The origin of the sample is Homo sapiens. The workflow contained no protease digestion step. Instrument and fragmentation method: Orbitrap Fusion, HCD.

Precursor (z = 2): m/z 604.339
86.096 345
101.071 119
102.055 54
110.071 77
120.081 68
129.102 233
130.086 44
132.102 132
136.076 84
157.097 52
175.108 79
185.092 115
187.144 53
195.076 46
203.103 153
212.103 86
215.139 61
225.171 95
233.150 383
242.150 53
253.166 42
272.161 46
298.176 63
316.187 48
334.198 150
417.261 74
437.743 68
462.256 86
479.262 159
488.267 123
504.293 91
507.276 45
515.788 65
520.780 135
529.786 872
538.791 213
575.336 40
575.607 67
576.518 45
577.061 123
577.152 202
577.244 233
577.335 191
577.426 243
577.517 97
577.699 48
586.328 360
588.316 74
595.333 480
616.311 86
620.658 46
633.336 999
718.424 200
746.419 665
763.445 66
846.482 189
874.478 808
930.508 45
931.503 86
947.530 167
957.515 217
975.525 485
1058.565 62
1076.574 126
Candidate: RLFSEIQTTL - 0.99
PTMs: none
Chemical formula: C54H90N14O17
Intensity explained: 72%
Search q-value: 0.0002
Protein match: WASH complex subunit 5 (WASHC5, Q12768)
Position in protein: 859-868
Species: Homo sapiens
Precursor neutral mass: 1206.663 Da
Order not fixed by the main ion series: R1-F3
Fragment matches:
- immonium L/I, 86.096
- immonium Q, 101.071
- immonium E, 102.055
- immonium F, 120.081
- y1, 132.102
- int(TT-CO), 175.108
- int(TT-H2O), 185.092
- int(TT), 203.103
- y2-H2O, 215.139
- y2, 233.150
- int(IQ), 242.150
- b2-NH3, 253.166
- y3-H2O, 316.187
- y3, 334.198
- b3, 417.261
- b7(2+), 437.743
- y4, 462.256
- b8-H2O(2+), 479.262
- b8(2+), 488.267
- b4, 504.293
- b9-H2O(2+), 529.786
- b9(2+), 538.791
- y5, 575.336
- prec-H2O(2+), 595.333
- b5-NH3, 616.311
- b5, 633.336
- a6, 718.424
- b6, 746.419
- a7, 846.482
- b7, 874.478
- a8, 947.530
- b8-H2O, 957.515
- b8, 975.525
- b9-H2O, 1058.565
- b9, 1076.574